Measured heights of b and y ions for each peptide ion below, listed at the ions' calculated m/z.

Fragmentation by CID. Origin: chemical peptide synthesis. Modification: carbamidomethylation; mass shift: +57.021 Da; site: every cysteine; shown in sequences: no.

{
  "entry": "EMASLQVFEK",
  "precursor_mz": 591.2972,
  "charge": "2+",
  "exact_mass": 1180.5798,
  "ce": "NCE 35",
  "peak_list": [[261.090, 7, "b2"], [276.155, 14, "y2"], [332.127, 4, "b3"], [382.221, 2, "y6++"], [419.159, 2, "b4"], [423.224, 53, "y3"], [425.737, 5, "y7++"], [461.256, 20, "y8++"], [522.292, 53, "y4"], [526.776, 4, "y9++"], [532.244, 4, "b5"], [650.351, 100, "y5"], [660.302, 3, "b6"], [759.371, 5, "b7"], [763.435, 52, "y6"], [850.467, 40, "y7"], [906.439, 3, "b8"], [921.504, 38, "y8"], [1035.482, 6, "b9"], [1052.544, 3, "y9"]]
}

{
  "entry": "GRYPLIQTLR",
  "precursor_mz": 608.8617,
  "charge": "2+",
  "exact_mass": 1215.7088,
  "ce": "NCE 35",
  "peak_list": [[175.119, 5, "y1"], [214.130, 19, "b2"], [288.203, 5, "y2"], [294.169, 1, "b5++"], [350.711, 1, "b6++"], [372.242, 4, "y6++"], [377.193, 11, "b3"], [389.251, 5, "y3"], [414.740, 1, "b7++"], [420.769, 14, "y7++"], [465.264, 4, "b8++"], [474.246, 2, "b4"], [502.300, 12, "y8++"], [517.309, 20, "y4"], [521.806, 2, "b9++"], [580.351, 8, "y9++"], [587.330, 53, "b5"], [630.393, 19, "y5"], [700.414, 20, "b6"], [743.477, 10, "y6"], [828.473, 22, "b7"], [840.530, 100, "y7"], [929.520, 12, "b8"], [1003.594, 58, "y8"], [1042.604, 33, "b9"]]
}

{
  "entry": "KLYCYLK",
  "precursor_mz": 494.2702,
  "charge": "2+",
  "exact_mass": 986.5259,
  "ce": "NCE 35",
  "peak_list": [[147.113, 6, "y1"], [242.186, 7, "b2"], [260.197, 4, "y2"], [283.144, 1, "b4++"], [292.149, 1, "y4++"], [364.675, 2, "b5++"], [373.681, 2, "y5++"], [405.250, 6, "b3"], [421.217, 2, "b6++"], [423.260, 6, "y3"], [430.223, 4, "y6++"], [565.280, 5, "b4"], [583.291, 13, "y4"], [728.344, 12, "b5"], [746.354, 91, "y5"], [841.428, 40, "b6"], [859.438, 100, "y6"]]
}

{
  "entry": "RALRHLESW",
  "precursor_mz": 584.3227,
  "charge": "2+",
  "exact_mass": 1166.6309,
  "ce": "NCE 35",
  "peak_list": [[205.097, 14, "y1"], [228.146, 4, "b2"], [249.169, 3, "b4++"], [292.129, 17, "y2"], [317.698, 10, "b5++"], [336.161, 2, "y5++"], [341.230, 8, "b3"], [374.240, 23, "b6++"], [421.172, 8, "y3"], [438.762, 100, "b7++"], [470.754, 9, "y7++"], [482.278, 96, "b8++"], [497.331, 28, "b4"], [506.272, 19, "y8++"], [534.256, 10, "y4"], [634.390, 3, "b5"], [671.315, 29, "y5"], [747.474, 4, "b6"], [827.416, 9, "y6"], [876.516, 4, "b7"], [940.500, 11, "y7"], [963.548, 7, "b8"], [1011.537, 17, "y8"]]
}

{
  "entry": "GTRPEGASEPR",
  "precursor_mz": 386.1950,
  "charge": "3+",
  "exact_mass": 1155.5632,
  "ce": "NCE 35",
  "peak_list": [[136.589, 3, "y2++"], [159.076, 2, "b2"], [175.119, 9, "y1"], [201.111, 14, "y3++"], [244.627, 36, "y4++"], [271.140, 11, "b5++"], [272.172, 36, "y2"], [280.145, 4, "y5++"], [299.651, 18, "b6++"], [308.656, 61, "y6++"], [315.178, 5, "b3"], [335.169, 100, "b7++"], [373.177, 10, "y7++"], [378.685, 27, "b8++"], [401.214, 17, "y3"], [412.230, 9, "b4"], [488.246, 66, "y4"], [491.733, 3, "b10++"], [499.754, 20, "y9++"], [541.273, 11, "b5"], [550.278, 2, "y10++"], [559.283, 3, "y5"], [598.294, 6, "b6"], [616.305, 2, "y6"], [669.331, 19, "b7"], [756.363, 1, "b8"], [885.406, 1, "b9"]]
}

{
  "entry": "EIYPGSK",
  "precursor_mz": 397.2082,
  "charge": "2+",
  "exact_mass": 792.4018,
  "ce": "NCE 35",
  "peak_list": [[147.113, 1, "y1"], [194.613, 1, "y4++"], [234.145, 1, "y2"], [243.134, 1, "b2"], [276.145, 2, "y5++"], [291.166, 2, "y3"], [332.687, 1, "y6++"], [388.219, 100, "y4"], [406.197, 1, "b3"], [551.282, 3, "y5"], [560.271, 1, "b5"], [647.304, 1, "b6"], [664.366, 1, "y6"]]
}

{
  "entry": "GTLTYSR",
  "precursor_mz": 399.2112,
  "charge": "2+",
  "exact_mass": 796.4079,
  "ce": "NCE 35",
  "peak_list": [[159.076, 18, "b2"], [175.119, 3, "y1"], [262.151, 17, "y2"], [272.160, 9, "b3"], [320.177, 71, "y5++"], [370.701, 2, "y6++"], [373.208, 42, "b4"], [425.214, 60, "y3"], [526.262, 100, "y4"], [536.271, 10, "b5"], [623.304, 2, "b6"], [639.346, 71, "y5"], [740.394, 1, "y6"]]
}

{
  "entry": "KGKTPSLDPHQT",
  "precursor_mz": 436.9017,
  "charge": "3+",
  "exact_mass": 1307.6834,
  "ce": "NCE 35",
  "peak_list": [[186.124, 1, "b2"], [208.137, 1, "b4++"], [241.622, 1, "y4++"], [248.124, 4, "y2"], [256.663, 1, "b5++"], [299.135, 1, "y5++"], [300.179, 1, "b6++"], [314.219, 1, "b3"], [355.677, 1, "y6++"], [356.721, 3, "b7++"], [385.183, 2, "y3"], [399.193, 1, "y7++"], [414.235, 100, "b8++"], [415.266, 6, "b4"], [447.719, 1, "y8++"], [482.236, 61, "y4"], [498.243, 1, "y9++"], [512.319, 1, "b5"], [531.291, 12, "b10++"], [562.291, 1, "y10++"], [590.801, 14, "y11++"], [595.320, 3, "b11++"], [597.263, 2, "y5"], [599.351, 1, "b6"], [710.347, 1, "y6"], [712.435, 1, "b7"], [797.379, 1, "y7"], [827.462, 1, "b8"], [894.432, 1, "y8"], [924.515, 1, "b9"], [995.479, 1, "y9"], [1061.574, 1, "b10"]]
}

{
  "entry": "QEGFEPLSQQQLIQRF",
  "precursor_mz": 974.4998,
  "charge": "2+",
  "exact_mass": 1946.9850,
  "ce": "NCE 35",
  "peak_list": [[315.130, 1, "b3"], [322.187, 11, "y2"], [450.246, 30, "y3"], [462.198, 5, "b4"], [563.330, 36, "y4"], [574.315, 15, "y9++"], [591.241, 14, "b5"], [676.414, 26, "y5"], [679.383, 59, "y11++"], [688.294, 3, "b6"], [743.904, 9, "y12++"], [801.378, 11, "b7"], [804.473, 25, "y6"], [817.438, 8, "y13++"], [845.949, 17, "y14++"], [888.410, 13, "b8"], [910.471, 8, "y15++"], [932.531, 28, "y7"], [1016.468, 5, "b9"], [1060.590, 20, "y8"], [1144.527, 3, "b10"], [1147.622, 52, "y9"], [1260.706, 4, "y10"], [1272.585, 5, "b11"], [1357.759, 100, "y11"], [1385.670, 6, "b12"], [1486.801, 13, "y12"], [1498.754, 10, "b13"], [1626.812, 3, "b14"], [1633.870, 1, "y13"], [1690.891, 2, "y14"], [1819.934, 1, "y15"]]
}

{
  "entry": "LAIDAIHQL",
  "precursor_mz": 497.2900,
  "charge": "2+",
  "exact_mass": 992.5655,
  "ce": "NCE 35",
  "peak_list": [[185.128, 37, "b2"], [255.655, 1, "y4++"], [260.160, 4, "y2"], [291.174, 1, "y5++"], [298.213, 15, "b3"], [367.713, 1, "b7++"], [397.219, 55, "y3"], [405.229, 60, "y7++"], [413.239, 16, "b4"], [431.743, 31, "b8++"], [440.748, 6, "y8++"], [484.277, 31, "b5"], [510.303, 36, "y4"], [581.341, 23, "y5"], [597.361, 27, "b6"], [696.367, 73, "y6"], [734.420, 7, "b7"], [809.452, 100, "y7"], [862.478, 12, "b8"], [880.489, 11, "y8"]]
}

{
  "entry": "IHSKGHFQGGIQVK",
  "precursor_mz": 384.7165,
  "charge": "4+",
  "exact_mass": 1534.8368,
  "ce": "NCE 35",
  "peak_list": [[123.594, 1, "y2++"], [126.079, 1, "b2++"], [147.113, 7, "y1"], [156.097, 1, "b4+++"], [175.104, 2, "b5+++"], [187.624, 5, "y3++"], [220.791, 1, "b6+++"], [233.642, 1, "b4++"], [244.166, 9, "y4++"], [246.181, 18, "y2"], [251.150, 10, "b2"], [262.153, 1, "b5++"], [272.676, 5, "y5++"], [301.187, 8, "y6++"], [312.500, 9, "b8+++"], [330.682, 7, "b6++"], [331.507, 8, "b9+++"], [338.182, 5, "b3"], [338.522, 5, "y9+++"], [350.514, 33, "b10+++"], [357.530, 53, "y10+++"], [365.216, 11, "y7++"], [374.240, 69, "y3"], [388.209, 1, "b11+++"], [400.228, 1, "y11+++"], [404.217, 3, "b7++"], [429.239, 14, "y12+++"], [430.895, 16, "b12+++"], [438.751, 3, "y8++"], [463.918, 2, "b13+++"], [466.277, 1, "b4"], [468.246, 11, "b8++"], [474.925, 22, "y13+++"], [487.324, 25, "y4"], [496.757, 16, "b9++"], [507.280, 3, "y9++"], [523.299, 2, "b5"], [525.267, 100, "b10++"], [544.345, 10, "y5"], [581.809, 22, "b11++"], [601.367, 11, "y6"], [643.354, 1, "y12++"], [645.839, 5, "b12++"], [660.358, 1, "b6"], [695.373, 1, "b13++"], [711.884, 1, "y13++"], [729.425, 1, "y7"], [807.426, 1, "b7"]]
}

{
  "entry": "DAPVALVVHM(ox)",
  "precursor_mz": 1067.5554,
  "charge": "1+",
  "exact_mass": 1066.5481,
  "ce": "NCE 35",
  "peak_list": [[303.112, 5, "y2"], [383.193, 3, "b4"], [402.181, 20, "y3"], [454.230, 6, "b5"], [501.249, 11, "y4"], [567.314, 20, "b6"], [614.333, 9, "y5"], [666.382, 53, "b7"], [685.370, 13, "y6"], [765.451, 52, "b8"], [784.439, 1, "y7"], [881.491, 24, "y8"], [902.509, 100, "b9"], [952.528, 39, "y9"]]
}

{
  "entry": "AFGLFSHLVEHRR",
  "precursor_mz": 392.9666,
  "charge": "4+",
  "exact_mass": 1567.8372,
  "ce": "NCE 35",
  "peak_list": [[156.765, 1, "y3+++"], [166.114, 1, "y2++"], [175.119, 1, "y1"], [219.113, 5, "b2"], [234.643, 2, "y3++"], [270.496, 1, "y6+++"], [276.134, 1, "b3"], [299.164, 1, "y4++"], [316.182, 1, "y7+++"], [331.220, 1, "y2"], [345.193, 1, "y8+++"], [348.699, 1, "y5++"], [380.692, 1, "b7++"], [389.218, 1, "b4"], [405.241, 1, "y6++"], [413.549, 1, "b11+++"], [431.911, 2, "y10+++"], [437.235, 1, "b8++"], [450.918, 100, "y11+++"], [465.582, 1, "b12+++"], [468.279, 1, "y3"], [473.770, 1, "y7++"], [486.769, 1, "b9++"], [499.941, 11, "y12+++"], [517.286, 1, "y8++"], [536.287, 1, "b5"], [551.290, 1, "b10++"], [590.820, 4, "y9++"], [597.322, 1, "y4"], [619.819, 1, "b11++"], [623.319, 1, "b6"], [647.362, 1, "y10++"], [675.873, 1, "y11++"], [696.390, 1, "y5"], [873.462, 1, "b8"], [972.530, 1, "b9"]]
}

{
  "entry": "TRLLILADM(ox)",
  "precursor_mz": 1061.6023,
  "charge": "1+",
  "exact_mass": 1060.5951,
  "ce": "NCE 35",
  "peak_list": [[352.117, 1, "y3"], [371.240, 1, "b3"], [465.201, 1, "y4"], [484.324, 1, "b4"], [578.285, 1, "y5"], [597.408, 2, "b5"], [691.370, 1, "y6"], [710.492, 2, "b6"], [781.529, 5, "b7"], [804.454, 1, "y7"], [896.556, 100, "b8"], [960.555, 1, "y8"]]
}